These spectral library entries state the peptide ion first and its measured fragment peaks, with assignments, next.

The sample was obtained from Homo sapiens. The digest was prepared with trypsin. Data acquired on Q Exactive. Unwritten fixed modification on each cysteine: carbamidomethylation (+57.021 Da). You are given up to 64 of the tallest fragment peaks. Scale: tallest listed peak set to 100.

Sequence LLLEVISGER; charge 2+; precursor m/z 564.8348
143.117 3
147.112 6
159.092 3
173.090 2
173.128 2 int. IS-CO
175.118 21 y(1)
183.113 3 int. IS-H2O
191.117 9
197.128 6
199.180 42 a(2)
200.140 2
201.123 4 int. IS
214.107 2
215.138 13 int. LE-CO
219.112 2
219.173 2
225.122 2 int. LE-H2O
225.195 2
227.175 40 b(2)
235.092 3
242.149 3
243.133 21 int. LE
249.123 2
288.202 7
299.137 2
309.129 3
315.138 2
316.161 2
342.201 3 int. LEV
348.175 3
356.219 2 int. LLE
361.182 9 y(3)
397.309 2
428.259 4
448.214 22 y(4)
455.283 2 int. LLEV
469.298 2 b(4)
516.311 2
542.225 2
546.175 3
546.249 15
554.262 2
561.298 43 y(5)
566.773 7
574.356 3
604.265 3
613.330 10
640.857 8
660.365 54 y(6)
684.376 5
706.430 5
732.394 3
732.882 2
738.871 2
741.395 33
751.335 2
765.404 2
768.400 3
776.912 14
789.408 77 y(7)
845.385 2
860.387 11
902.490 100 y(8)
1016.583 2
Confidence in the match: high